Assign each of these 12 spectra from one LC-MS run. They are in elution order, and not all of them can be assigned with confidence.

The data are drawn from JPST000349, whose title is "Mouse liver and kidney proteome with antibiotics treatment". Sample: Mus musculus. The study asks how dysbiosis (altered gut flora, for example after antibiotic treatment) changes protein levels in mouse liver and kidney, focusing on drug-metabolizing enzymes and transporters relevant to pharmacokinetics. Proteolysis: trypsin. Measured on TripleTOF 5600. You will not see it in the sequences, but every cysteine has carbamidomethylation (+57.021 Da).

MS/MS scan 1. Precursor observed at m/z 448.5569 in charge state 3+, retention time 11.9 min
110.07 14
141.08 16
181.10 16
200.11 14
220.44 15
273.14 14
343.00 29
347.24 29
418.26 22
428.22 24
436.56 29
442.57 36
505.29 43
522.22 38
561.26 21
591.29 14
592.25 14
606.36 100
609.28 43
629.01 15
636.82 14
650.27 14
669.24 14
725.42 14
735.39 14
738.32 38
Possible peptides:
- AGAHANSETSASLK (prob. 90%)
Identified fragments:
110.07	Imm-H
418.26	y4
505.29	y5
592.25	b7-NH3
606.36	y6
609.28	b7
636.82	y13++
735.39	y7
738.32	b8

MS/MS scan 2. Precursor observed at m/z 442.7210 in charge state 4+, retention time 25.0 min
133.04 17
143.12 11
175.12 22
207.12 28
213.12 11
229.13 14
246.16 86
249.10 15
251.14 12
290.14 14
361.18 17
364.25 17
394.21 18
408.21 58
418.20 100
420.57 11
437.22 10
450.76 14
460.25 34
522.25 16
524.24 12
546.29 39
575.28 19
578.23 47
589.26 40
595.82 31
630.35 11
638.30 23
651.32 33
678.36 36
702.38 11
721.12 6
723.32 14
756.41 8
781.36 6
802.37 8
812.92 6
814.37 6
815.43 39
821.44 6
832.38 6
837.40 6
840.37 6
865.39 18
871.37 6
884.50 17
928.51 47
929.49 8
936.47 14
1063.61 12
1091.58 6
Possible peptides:
- LIHEGGAHIYVCGDAR (prob. 99%)
Identified fragments:
175.12	y1
229.13	y2-NH3
246.16	y2
361.18	y3
408.21	b8++
418.20	y4
546.29	b10++
578.23	y5
595.82	b11++
638.30	y12++
678.36	b7
815.43	b8
840.37	y7
928.51	b9
1091.58	b10

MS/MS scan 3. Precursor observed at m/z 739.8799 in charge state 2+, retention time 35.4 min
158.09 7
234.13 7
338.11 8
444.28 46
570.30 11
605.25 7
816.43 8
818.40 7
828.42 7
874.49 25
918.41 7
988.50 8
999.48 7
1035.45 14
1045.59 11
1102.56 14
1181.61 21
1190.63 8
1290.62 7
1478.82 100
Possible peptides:
- TSTSGGNPSFVPLSK (prob. 60%)
Identified fragments:
444.28	y4
605.25	b7
874.49	y8
918.41	b10-H2O
1035.45	b11
1045.59	y10

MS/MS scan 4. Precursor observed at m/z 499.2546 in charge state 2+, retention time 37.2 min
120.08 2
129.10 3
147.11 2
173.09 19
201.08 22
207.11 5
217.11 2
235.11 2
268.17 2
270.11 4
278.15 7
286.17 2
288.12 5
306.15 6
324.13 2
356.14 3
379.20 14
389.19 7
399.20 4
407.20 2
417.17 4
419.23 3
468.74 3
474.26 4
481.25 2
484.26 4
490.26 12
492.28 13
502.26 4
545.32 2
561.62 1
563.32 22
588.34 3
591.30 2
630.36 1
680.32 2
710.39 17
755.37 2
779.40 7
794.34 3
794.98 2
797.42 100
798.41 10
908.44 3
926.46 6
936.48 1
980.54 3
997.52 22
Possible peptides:
- AESFALTMK (prob. 99%)
Identified fragments:
120.08	Imm-F
129.10	y1-H2O
173.09	a2
201.08	b2
235.11	SF internal
270.11	b3-H2O
278.15	y2
288.12	b3
379.20	y3
417.17	b4-H2O
419.23	SFAL internal
490.26	p-H2O++
492.28	y4
563.32	y5
710.39	y6
779.40	y7-H2O
797.42	y7
908.44	y8-H2O
926.46	y8

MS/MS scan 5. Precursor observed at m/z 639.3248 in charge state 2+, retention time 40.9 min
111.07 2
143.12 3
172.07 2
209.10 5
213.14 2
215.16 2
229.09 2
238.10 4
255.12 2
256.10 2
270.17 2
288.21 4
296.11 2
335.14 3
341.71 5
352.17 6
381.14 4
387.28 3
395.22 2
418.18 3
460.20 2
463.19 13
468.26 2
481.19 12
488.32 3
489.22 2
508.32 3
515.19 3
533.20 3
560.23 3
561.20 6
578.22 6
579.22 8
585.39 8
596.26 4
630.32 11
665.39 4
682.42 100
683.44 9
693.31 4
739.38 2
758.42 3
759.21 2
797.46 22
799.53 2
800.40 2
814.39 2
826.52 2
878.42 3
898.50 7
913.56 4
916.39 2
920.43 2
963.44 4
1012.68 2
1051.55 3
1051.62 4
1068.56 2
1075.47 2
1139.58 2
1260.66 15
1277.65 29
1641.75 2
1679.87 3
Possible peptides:
- [Gln->pyro-Glu]-QPGNTDPPTVIR (prob. 90%)
Identified fragments:
172.07	GN internal
341.71	y6++
463.19	b5-H2O
481.19	b5
488.32	y4
508.32	PPTVI internal
578.22	b6-H2O
630.32	p-H2O++
665.39	y6-NH3
682.42	y6
797.46	y7
898.50	y8
1051.55	y10-H2O
1277.65	p

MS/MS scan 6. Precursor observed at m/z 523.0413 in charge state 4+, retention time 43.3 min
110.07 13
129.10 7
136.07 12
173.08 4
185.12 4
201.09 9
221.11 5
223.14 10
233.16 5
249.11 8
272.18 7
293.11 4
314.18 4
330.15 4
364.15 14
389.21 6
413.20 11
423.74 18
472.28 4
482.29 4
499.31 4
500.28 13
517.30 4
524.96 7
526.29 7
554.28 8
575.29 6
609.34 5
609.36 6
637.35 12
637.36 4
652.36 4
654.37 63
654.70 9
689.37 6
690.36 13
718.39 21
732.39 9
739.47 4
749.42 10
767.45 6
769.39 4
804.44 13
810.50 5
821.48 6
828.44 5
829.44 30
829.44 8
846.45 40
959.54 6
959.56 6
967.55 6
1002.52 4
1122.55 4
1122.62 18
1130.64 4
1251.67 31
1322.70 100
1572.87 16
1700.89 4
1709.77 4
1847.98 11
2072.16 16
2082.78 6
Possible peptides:
- KLFQHIAEYLPSYARPR (prob. 99%)
Identified fragments:
136.07	Imm-Y
272.18	y2
413.20	FQH internal
423.74	y7++
482.29	y4-NH3
499.31	y4
500.28	b4-NH3
517.30	b4
524.96	y13+++
637.35	b5-NH3
654.37	b5
718.39	y12++
732.39	y6-NH3
749.42	y6
767.45	b6
821.48	b7-NH3
828.44	y7-H2O
829.44	y7-NH3
846.45	y7
959.54	y8
967.55	b8
1122.62	y9
1251.67	y10
1322.70	y11
1572.87	y13
1700.89	y14
1847.98	y15

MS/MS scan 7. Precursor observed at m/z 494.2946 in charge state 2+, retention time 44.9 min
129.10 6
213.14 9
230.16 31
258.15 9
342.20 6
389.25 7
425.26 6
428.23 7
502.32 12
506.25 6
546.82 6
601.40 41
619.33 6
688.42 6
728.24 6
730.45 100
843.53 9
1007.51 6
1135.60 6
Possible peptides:
- KEELVGGKK (prob. 90%)
Identified fragments:
129.10	y1-H2O
389.25	y4
601.40	y6
730.45	y7

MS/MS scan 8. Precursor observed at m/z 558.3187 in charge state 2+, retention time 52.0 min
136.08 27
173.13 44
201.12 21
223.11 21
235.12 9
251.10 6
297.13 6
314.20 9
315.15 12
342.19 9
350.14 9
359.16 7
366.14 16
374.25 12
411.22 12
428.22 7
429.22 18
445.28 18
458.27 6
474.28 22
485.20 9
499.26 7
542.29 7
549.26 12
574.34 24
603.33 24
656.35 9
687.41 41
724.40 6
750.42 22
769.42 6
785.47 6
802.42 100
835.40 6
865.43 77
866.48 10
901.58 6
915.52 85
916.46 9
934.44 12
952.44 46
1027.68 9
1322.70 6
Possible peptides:
- SLLDLEANIK (prob. 98%)
Identified fragments:
173.13	a2
201.12	b2
374.25	y3
411.22	b4-H2O
445.28	y4
458.27	y8++
687.41	y6
724.40	b7-H2O
802.42	y7
915.52	y8

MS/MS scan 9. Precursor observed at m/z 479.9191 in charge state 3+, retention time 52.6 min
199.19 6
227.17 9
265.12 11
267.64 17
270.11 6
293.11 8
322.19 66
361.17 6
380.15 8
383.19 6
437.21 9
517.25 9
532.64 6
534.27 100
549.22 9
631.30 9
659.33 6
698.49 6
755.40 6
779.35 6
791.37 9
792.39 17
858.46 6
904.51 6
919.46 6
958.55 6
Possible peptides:
- LLYESANIPDFR (prob. 90%)
Identified fragments:
265.12	YE-CO internal
267.64	y4++
293.11	YE internal
322.19	y2
437.21	y3
517.25	y4-NH3
534.27	y4
659.33	b6-H2O
919.46	y8

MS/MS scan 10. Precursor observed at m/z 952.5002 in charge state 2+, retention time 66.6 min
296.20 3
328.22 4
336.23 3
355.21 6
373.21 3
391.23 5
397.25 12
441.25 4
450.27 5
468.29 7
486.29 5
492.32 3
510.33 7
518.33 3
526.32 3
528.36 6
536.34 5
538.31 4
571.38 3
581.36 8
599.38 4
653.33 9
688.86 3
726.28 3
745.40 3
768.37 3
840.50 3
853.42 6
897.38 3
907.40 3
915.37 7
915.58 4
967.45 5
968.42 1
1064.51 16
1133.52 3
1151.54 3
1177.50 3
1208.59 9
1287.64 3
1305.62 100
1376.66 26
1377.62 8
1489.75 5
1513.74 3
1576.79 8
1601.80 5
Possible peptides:
- TLISLAPGSPNPSMFPFK (prob. 99%)
Identified fragments:
328.22	b3
391.23	y3
510.33	b5-H2O
538.31	y4
571.38	a6
581.36	b6-H2O
599.38	b6
653.33	y12++
840.50	b9
853.42	y7
1064.51	y9
1151.54	y10
1208.59	y11
1287.64	y12-H2O
1305.62	y12
1376.66	y13
1489.75	y14
1576.79	y15

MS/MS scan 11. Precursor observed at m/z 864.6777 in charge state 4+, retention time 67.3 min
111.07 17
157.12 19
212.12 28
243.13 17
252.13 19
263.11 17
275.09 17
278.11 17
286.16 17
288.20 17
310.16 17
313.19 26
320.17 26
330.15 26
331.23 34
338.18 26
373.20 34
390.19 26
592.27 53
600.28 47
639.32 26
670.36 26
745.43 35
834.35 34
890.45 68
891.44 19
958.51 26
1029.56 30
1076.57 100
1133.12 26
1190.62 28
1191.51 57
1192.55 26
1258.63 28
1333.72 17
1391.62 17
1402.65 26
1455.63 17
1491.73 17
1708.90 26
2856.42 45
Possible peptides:
- SLHFDPQDHNLPFQAISVEGMAIALDYDRR (prob. 90%)
Identified fragments:
243.13	b4++
313.19	QAI internal
320.17	b3-H2O
331.23	y2
338.18	b3
600.28	b5
890.45	y16++
891.44	y7-NH3
1191.51	b10
1258.63	y22++
1491.73	y13-NH3
1708.90	y15
2856.42	y25

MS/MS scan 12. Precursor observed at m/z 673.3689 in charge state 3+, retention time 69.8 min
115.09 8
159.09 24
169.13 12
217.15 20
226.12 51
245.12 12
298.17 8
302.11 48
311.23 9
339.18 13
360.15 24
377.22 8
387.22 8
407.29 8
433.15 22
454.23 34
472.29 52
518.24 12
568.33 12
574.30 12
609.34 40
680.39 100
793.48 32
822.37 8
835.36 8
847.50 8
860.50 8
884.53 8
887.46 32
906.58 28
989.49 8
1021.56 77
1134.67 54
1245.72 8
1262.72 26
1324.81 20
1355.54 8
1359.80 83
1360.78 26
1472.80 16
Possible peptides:
- IMDWLPQIDLLAHPSIR (prob. 90%)
Identified fragments:
159.09	Imm-W
454.23	PQID internal
472.29	y4
609.34	y5
680.39	y6
1021.56	y9
1134.67	y10
1245.72	y11-NH3
1262.72	y11